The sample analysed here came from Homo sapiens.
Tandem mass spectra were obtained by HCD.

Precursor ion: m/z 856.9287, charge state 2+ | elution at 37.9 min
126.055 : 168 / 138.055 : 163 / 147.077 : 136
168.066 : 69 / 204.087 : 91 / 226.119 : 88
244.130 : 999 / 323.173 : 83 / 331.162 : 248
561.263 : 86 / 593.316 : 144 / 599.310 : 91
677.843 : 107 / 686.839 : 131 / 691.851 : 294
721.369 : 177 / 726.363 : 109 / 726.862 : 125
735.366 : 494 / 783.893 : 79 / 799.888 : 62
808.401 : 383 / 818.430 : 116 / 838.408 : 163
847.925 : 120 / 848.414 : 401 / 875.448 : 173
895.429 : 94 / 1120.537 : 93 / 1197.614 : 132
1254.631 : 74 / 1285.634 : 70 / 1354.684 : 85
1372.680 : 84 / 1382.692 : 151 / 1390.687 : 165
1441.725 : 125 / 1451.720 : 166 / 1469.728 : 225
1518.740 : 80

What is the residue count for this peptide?
Number of residues: 17.

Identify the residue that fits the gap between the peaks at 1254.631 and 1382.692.
Taking the difference yields 128.061, in agreement with glutamine (Q), residue mass 128.059.

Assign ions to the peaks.
mz,ion
147.077,y1
226.119,y2-H2O
244.130,y2
323.173,b3
331.162,y3
593.316,b6
599.310,b12^2
686.839,y14-H2O^2
691.851,b14^2
726.363,b15-H2O^2
726.862,b15-H2O^2 isotope
735.366,b15^2
783.893,b16^2
799.888,y16-NH3^2
808.401,y16^2
818.430,b8
838.408,y8
847.925,precursor-H2O^2
848.414,precursor-NH3^2
875.448,b9
895.429,y9
1120.537,y11
1197.614,b12
1254.631,b13
1372.680,y14-H2O
1382.692,b14
1390.687,y14
1441.725,a15
1451.720,b15-H2O
1469.728,b15
1518.740,y15

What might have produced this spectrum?
1) PPQGGRPQGPPQGQSPQ 99%

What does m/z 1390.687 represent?
Identity of m/z 1390.687: y14 - the last 14 residues (GGRPQGPPQGQSPQ), charge 1+.

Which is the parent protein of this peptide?
Salivary acidic proline-rich phosphoprotein 1/2 (PRH1, P02810), residues 150 to 166.

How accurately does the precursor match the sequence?
The calculated value is m/z 856.9268, and the resulting error is +2.2 ppm.

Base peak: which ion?
Peak m/z 244.130 -> y2: the last 2 residues (PQ), charge 1+.